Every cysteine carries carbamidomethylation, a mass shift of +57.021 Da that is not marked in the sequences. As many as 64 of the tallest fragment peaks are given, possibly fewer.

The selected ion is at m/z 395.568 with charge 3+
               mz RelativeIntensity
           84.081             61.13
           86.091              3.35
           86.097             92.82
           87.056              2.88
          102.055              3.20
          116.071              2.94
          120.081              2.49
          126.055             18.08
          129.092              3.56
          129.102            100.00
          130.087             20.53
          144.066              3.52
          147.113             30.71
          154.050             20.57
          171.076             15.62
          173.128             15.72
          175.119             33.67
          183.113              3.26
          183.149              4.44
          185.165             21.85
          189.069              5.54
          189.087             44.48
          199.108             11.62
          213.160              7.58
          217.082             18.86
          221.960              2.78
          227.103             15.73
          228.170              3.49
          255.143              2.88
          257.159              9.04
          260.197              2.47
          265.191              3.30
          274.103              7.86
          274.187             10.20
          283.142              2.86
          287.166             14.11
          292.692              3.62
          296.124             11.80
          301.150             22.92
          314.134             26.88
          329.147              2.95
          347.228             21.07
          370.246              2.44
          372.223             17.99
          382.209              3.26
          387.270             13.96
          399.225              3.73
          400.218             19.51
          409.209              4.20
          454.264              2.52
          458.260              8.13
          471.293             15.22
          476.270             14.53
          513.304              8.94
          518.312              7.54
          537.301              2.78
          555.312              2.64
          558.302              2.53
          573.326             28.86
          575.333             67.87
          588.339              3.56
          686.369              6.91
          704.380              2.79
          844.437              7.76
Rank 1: IVKGDVPESLK [0.99]
PTMs: none
Elemental formula: C53H93N13O17
Monoisotopic mass: 1183.6812 Da
Explained intensity: 56%
Cleavages seen: 8 of 10
From protein: Chaperone protein ClpB (clpB, A0A1I7NUB9)
Measured neutral mass: 1183.682 Da
Assignments: 84.081 is Imm-K-NH3; 86.097 is Imm-L/I; 102.055 is Imm-E; 129.102 is y1-H2O; 130.087 is y1-NH3; 147.113 is y1; 185.165 is a2; 213.160 is b2; 257.159 is b5++; 260.197 is y2; 287.166 is y5++; 296.124 is int. PES-H2O; 301.150 is int. KGD; 314.134 is int. PES; 347.228 is y3; 400.218 is int. VKGD; 458.260 is y4-H2O; 476.270 is y4; 513.304 is b5; 555.312 is y5-H2O; 573.326 is y5; 844.437 is y8
Another precursor seems to contribute: SEGMLVR, 2+, precursor 396.21. Ions: 175.119 is y1; 217.082 is b2; 274.103 is b3; 274.187 is y2; 387.270 is y3; 518.312 is y4; 575.333 is y5; 704.380 is y6

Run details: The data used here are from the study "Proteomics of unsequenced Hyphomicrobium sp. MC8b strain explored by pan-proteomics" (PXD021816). Sample source (organism): Hyphomicrobium sp. MC8b. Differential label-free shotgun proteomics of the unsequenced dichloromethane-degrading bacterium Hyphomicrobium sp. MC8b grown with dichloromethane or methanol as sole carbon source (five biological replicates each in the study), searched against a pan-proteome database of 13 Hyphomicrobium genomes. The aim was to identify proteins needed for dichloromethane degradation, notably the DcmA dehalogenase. Recorded for this sample: strain: MC8b; material: cells; medium: mineral minimal medium; time: exponential phase; genome: PRJEB40967. Enzyme: trypsin. Note that the instrument was Q Exactive HF.